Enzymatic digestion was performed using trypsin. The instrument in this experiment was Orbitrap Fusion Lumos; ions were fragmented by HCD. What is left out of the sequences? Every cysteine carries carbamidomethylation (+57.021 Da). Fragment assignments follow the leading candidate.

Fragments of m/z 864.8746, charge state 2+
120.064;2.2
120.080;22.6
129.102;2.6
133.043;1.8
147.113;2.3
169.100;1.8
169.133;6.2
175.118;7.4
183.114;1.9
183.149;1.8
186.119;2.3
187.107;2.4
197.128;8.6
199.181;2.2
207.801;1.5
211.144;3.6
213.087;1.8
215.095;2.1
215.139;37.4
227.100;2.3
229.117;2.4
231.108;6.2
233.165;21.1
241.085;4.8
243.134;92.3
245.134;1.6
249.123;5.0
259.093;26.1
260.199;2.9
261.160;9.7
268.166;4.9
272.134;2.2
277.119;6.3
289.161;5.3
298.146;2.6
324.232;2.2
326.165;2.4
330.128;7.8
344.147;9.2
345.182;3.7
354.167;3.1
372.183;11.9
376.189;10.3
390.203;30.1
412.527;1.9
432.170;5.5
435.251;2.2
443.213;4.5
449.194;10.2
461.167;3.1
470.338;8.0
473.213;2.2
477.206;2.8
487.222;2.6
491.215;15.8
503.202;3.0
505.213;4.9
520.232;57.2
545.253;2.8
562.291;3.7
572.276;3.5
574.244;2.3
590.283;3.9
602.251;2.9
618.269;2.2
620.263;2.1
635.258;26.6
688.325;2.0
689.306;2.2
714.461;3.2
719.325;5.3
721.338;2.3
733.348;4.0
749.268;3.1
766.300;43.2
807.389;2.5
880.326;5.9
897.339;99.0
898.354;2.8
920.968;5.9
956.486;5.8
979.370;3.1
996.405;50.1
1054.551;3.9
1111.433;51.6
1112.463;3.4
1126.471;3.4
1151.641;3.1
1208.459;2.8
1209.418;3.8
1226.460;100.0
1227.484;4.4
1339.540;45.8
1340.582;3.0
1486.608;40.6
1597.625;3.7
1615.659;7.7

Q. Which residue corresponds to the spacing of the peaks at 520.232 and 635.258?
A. With a residue mass of 115.027, aspartate (D) matches the gap of 115.026.

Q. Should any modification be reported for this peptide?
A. Nope.

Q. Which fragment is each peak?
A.
- y(1), 175.118
- y(2), 289.161
- y(3), 449.194
- y(4), 520.232
- y(5), 635.258
- y(6), 766.300
- y(7), 897.339
- y(8), 996.405
- y(9), 1111.433
- y(10), 1226.460
- y(11), 1339.540
- y(12), 1486.608
- y(13), 1615.659
- b(2), 243.134
- b(3), 390.203
- b(6), 733.348
- y(2)-NH3, 272.134
- y(3)-NH3, 432.170
- y(4)-NH3, 503.202
- y(6)-NH3, 749.268
- y(8)-NH3, 979.370
- y(10)-H2O, 1208.459
- a(2), 215.139
- int. LD, 229.117
- int. FL-CO, 233.165
- int. EF-CO, 249.123
- int. FL, 261.160
- int. EF, 277.119
- int. DDV, 330.128
- int. LDD, 344.147
- int. FLD, 376.189
- int. LDDV, 443.213
- int. FLDD, 491.215
- Imm-F, 120.080
- Imm-C(cam), 133.043

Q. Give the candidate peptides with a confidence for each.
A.
  IEFLDDVMMDACNR [99%]

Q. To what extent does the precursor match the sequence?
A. The calculated m/z comes out at 864.8731, for an error of +1.7 ppm.

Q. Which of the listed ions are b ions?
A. b2, b3 and b6.